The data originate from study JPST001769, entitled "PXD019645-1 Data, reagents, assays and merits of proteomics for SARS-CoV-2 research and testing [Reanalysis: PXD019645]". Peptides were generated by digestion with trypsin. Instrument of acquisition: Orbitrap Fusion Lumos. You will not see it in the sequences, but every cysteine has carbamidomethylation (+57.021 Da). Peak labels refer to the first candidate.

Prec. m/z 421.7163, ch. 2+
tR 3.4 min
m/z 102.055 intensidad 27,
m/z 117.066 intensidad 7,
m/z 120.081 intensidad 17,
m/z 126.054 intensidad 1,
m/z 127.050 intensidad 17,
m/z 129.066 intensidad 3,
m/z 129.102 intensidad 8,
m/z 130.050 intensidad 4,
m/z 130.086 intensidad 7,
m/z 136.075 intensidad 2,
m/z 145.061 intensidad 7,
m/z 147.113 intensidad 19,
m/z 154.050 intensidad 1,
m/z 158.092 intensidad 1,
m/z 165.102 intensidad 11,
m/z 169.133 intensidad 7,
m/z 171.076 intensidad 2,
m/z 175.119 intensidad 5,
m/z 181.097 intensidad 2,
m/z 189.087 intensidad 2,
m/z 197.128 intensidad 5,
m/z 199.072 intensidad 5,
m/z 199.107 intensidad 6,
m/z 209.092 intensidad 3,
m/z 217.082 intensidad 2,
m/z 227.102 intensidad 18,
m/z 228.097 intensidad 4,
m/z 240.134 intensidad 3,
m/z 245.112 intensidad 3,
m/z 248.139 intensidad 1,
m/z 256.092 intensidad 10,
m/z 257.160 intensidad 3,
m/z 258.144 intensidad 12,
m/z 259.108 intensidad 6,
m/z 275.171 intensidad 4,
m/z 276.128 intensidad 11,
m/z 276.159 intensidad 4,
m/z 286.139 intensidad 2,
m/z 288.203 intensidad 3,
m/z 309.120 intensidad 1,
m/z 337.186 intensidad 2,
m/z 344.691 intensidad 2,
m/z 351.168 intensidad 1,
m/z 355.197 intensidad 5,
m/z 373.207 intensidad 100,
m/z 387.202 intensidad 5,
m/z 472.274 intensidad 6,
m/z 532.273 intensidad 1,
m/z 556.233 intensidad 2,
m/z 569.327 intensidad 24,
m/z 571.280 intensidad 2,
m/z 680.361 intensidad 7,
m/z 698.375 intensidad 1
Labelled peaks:
102.055: E immonium
117.066: a2
127.050: b2-H2O
129.102: y1-H2O
130.086: y1-NH3
145.061: b2
147.113: y1
169.133: PV-CO internal
189.087: SE-CO internal
197.128: PV internal
199.072: SE-H2O internal
199.107: EP-CO internal
209.092: EP-H2O internal
217.082: SE internal
227.102: EP internal
256.092: b3-H2O
258.144: y2-H2O
276.159: y2
355.197: y3-H2O
373.207: y3
472.274: y4
569.327: y5
680.361: y6-H2O
698.375: y6
Candidate peptides:
1) GSEPVPEK, probability 99%
Calculated monoisotopic mass: 841.4181 Da | Mass error: -0.1 ppm | Share of listed intensity explained: 75% | Backbone bonds with an ion: 6 of 7 | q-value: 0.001 | Measured neutral mass: 841.418 Da | Order not fixed by the main ion series: G1-S2